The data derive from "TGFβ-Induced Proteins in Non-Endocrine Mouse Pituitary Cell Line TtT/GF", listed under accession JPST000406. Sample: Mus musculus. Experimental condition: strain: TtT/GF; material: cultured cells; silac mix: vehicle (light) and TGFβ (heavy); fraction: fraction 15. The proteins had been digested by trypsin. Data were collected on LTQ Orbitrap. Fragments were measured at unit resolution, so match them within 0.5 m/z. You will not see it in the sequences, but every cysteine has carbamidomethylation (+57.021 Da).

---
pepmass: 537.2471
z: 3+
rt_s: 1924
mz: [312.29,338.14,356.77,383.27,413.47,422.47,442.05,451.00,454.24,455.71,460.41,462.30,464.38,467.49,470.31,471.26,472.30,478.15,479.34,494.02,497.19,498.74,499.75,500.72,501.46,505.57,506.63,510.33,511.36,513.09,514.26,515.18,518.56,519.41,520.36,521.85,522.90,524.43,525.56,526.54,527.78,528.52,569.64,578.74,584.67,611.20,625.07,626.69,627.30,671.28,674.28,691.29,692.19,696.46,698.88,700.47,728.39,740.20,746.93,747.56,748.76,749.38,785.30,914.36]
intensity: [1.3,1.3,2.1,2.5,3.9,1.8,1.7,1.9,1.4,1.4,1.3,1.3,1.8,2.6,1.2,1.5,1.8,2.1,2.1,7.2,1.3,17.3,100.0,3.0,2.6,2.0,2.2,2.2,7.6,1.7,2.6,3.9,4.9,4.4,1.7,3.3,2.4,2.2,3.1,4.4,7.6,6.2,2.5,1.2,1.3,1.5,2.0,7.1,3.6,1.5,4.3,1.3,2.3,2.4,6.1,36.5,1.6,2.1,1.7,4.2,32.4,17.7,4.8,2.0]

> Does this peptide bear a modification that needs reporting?
Yes. The peptide carries the following: a heavy SILAC label on R15.

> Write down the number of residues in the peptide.
The peptide is 15 residues long.

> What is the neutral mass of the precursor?
Subtract 1.00728 from the m/z and multiply the result by 3: 1608.719 Da.

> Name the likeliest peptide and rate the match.
IPFNSHEGGCGAAMR[Label:13C(6)]
Estimated confidence: 99%

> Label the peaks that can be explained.
383.27,y3+
499.75,y14+++
511.36,y5+
696.46,b6+
700.47,y13++
748.76,y14++
785.30,y8+
914.36,y9+